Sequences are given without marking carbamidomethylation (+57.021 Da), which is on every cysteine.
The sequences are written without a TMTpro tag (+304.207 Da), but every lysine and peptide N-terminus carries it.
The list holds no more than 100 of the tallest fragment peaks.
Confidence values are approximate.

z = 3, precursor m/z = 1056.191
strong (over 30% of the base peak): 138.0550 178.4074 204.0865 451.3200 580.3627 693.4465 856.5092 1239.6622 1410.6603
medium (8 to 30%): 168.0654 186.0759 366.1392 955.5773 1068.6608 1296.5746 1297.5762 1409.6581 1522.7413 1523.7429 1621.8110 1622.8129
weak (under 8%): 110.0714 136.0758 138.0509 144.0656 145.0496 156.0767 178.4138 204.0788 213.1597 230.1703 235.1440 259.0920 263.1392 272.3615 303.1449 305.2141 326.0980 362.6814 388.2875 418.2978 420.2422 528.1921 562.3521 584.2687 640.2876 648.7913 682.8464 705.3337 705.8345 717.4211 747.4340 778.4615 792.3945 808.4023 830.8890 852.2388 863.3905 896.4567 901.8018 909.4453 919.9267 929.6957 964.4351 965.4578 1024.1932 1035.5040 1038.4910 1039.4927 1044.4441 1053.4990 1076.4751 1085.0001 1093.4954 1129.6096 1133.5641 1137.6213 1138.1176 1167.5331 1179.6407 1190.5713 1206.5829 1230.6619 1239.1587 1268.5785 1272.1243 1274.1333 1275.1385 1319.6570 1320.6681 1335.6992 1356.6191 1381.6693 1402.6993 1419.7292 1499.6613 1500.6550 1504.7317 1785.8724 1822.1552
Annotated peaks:
- y1, 451.3200
- y2, 580.3627
- y3, 693.4465
- y4, 856.5092
- y5, 955.5773
- y6, 1068.6608
- b1, 420.2422
- b7, 1093.4954
- b8, 1206.5829
- b9, 1319.6570
- y2-H2O, 562.3521
- b7-NH3, 1076.4751
- ox HexNAc fragment, 138.0550
- ox HexNAc fragment, 144.0656
- ox HexNAc-2H2O, 168.0654
- ox HexNAc-H2O, 186.0759
- ox HexNAc, 204.0865
- ox HexHexNAc, 366.1392
- ox Hex2HexNAc, 528.1921
- Y0(2+), 1137.6213
- Y1(2+), 1239.1587
- int(LV), 213.1597
- int(VY-CO), 235.1440
- int(EE), 259.0920
- int(VY), 263.1392
- immonium Y, 136.0758
- intact tag, 305.2141
- Y0(2+) iso1, 1138.1176
Putative IDs: {"DN[+892.3172]ATEEEILVYLEK": 0.90}
Mods: an N-glycan of composition HexNAc2Hex3 on N2
Chemical formula: C123[13C]14H222N20[15N]4O59
Monoisotopic mass: 3165.5460 Da
Matched intensity: 49%
Bonds covered: 8 of 13
Organism: Homo sapiens
Residues whose order the peaks leave open: N2-E7

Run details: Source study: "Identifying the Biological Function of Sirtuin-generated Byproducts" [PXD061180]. The biological material was derived from Homo sapiens. Cleaved with trypsin. Spectra were acquired by HCD fragmentation; the instrument was Orbitrap Fusion Lumos.